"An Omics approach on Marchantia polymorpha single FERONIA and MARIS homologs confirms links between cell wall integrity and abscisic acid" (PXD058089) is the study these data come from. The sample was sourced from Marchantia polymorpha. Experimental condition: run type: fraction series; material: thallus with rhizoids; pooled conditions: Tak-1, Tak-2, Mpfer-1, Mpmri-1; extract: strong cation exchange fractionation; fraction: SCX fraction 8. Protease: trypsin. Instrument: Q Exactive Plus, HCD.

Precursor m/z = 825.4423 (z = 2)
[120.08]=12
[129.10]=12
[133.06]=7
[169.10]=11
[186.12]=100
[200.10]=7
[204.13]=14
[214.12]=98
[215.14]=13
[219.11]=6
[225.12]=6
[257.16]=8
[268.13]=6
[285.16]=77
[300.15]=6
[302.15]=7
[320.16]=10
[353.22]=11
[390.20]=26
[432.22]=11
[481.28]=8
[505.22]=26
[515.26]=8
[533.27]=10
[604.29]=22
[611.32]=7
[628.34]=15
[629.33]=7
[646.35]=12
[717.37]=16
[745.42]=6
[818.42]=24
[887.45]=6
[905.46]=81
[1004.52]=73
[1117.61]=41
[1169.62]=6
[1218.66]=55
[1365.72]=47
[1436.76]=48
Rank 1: NVAFTLVSTLVDGEGK [99%]
Modifications: none; Calculated mass: 1648.8672 Da; Cleavages seen: 12 of 15; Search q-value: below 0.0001; Measured neutral mass: 1648.870 Da
Fragment ions: 120.08 imm(F); 129.10 y(1)-H2O; 186.12 a(2); 204.13 y(2); 214.12 b(2); 215.14 internal TL; 219.11 internal AF; 257.16 a(3); 268.13 b(3)-NH3; 285.16 b(3); 302.15 internal AFT-H2O; 320.16 internal AFT; 390.20 y(4); 432.22 b(4); 505.22 y(5); 515.26 b(5)-H2O; 533.27 b(5); 604.29 y(6); 628.34 b(6)-H2O; 629.33 b(6)-NH3; 646.35 b(6); 717.37 y(7); 745.42 b(7); 818.42 y(8); 887.45 y(9)-H2O; 905.46 y(9); 1004.52 y(10); 1117.61 y(11); 1218.66 y(12); 1365.72 y(13); 1436.76 y(14)